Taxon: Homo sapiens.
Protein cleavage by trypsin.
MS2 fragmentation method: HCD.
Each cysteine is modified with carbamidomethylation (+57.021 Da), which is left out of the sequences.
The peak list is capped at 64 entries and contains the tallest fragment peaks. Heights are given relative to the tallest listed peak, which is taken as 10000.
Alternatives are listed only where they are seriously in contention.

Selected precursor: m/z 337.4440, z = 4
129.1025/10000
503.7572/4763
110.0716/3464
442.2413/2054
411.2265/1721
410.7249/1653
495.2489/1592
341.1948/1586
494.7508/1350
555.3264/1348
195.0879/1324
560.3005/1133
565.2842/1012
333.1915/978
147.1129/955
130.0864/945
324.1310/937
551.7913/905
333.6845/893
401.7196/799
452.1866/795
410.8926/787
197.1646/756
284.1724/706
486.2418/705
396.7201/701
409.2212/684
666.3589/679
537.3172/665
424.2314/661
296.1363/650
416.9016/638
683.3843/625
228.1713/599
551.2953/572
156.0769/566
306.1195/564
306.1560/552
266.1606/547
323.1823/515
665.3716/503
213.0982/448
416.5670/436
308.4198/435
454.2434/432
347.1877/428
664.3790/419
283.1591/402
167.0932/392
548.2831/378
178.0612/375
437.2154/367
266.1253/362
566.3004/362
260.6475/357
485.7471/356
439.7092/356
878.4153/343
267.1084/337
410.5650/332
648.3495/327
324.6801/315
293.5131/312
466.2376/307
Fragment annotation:
| m/z | ion |
|---|---|
| 147.11 | y1 +K |
| 284.17 | y2 +H |
| 341.19 | y3 +G |
| 442.24 | y4 +T |
| 555.33 | y5 +L |
| 683.38 | y6 +Q |
| 410.72 | y7^2 +H |
| 503.76 | y9^2 +GE |
| 560.30 | y10^2 +I |
| 416.57 | y11^3 +K |
| 228.17 | b2 +VK |
| 664.38 | b6 |
| 396.72 | b7^2 +Q |
| 129.10 | y1-H2O |
| 130.09 | y1-NH3 |
| 266.16 | y2-H2O |
| 323.18 | y3-H2O |
| 424.23 | y4-H2O |
| 537.32 | y5-H2O |
| 665.37 | y6-H2O |
| 666.36 | y6-NH3 |
| 333.68 | y6-NH3^2 |
| 401.72 | y7-H2O^2 |
| 466.24 | y8-H2O^2 |
| 494.75 | y9-H2O^2 |
| 495.25 | y9-NH3^2 |
| 551.30 | y10-H2O^2 |
| 551.79 | y10-NH3^2 |
| 333.19 | p-NH3^4 |
| 167.09 | internal GH-CO |
| 195.09 | internal GH |
| 266.13 | internal HQ |
| 267.11 | internal EH |
| 296.14 | internal TGH |
| 306.12 | internal GEH-H2O |
| 324.13 | internal GEH |
| 409.22 | internal LTGH |
| 437.22 | internal IGEH |
| 452.19 | internal GEHQ |
| 110.07 | imm. H |
| 411.23 | y7^2 iso1 |
| 416.90 | y11^3 iso1 |
Candidate: VKIGEHQLTGHK
Probability correct: 0.99
Formula: C59H99N19O17
Precursor mass error: +0.2 ppm
Species: Homo sapiens
Observed mass: 1345.747 Da